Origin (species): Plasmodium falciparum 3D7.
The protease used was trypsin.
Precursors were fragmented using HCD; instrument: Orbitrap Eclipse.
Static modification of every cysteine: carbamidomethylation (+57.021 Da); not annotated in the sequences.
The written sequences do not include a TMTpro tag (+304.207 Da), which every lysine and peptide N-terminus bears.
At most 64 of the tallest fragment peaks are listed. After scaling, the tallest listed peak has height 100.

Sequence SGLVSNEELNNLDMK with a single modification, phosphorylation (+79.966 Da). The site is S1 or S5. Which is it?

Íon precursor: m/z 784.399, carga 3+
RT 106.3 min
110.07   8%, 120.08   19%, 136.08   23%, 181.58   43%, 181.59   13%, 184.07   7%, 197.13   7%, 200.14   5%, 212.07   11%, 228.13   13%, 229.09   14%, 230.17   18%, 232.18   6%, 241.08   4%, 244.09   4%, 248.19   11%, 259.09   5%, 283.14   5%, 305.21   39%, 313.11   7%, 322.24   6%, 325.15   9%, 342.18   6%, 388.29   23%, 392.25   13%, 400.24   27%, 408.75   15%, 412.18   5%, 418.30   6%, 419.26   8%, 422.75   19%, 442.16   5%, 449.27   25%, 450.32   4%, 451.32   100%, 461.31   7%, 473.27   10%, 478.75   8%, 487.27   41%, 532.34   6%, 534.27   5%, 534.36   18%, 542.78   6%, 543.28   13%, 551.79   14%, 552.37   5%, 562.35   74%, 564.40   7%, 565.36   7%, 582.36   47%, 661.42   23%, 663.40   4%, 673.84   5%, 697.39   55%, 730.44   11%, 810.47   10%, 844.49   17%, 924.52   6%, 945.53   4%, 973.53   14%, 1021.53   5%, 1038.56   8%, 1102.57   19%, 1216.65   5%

b2 at 449.27, b3 at 562.35 and b4 at 661.42: consistent with S5, not with S1. The site of modification is S5; the peptide is SGLVS(+79.97)NEELNNLDMK.

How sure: 0.99
Ions assigned:
200.14: int. LN-28
228.13: int. LN
229.09: int. NN
241.08: int. EE-18
244.09: int. NE
259.09: int. EE
305.21: whole tag
342.18: int. LNN
392.25: b1
449.27: b2
451.32: y1
534.36: a3
562.35: b3
582.36: y2
661.42: b4
697.39: y3
730.44: b5-98
810.47: y4
844.49: b6-98
924.52: y5
973.53: b7-98
1021.53: y6-17
1038.56: y6
1102.57: b8-98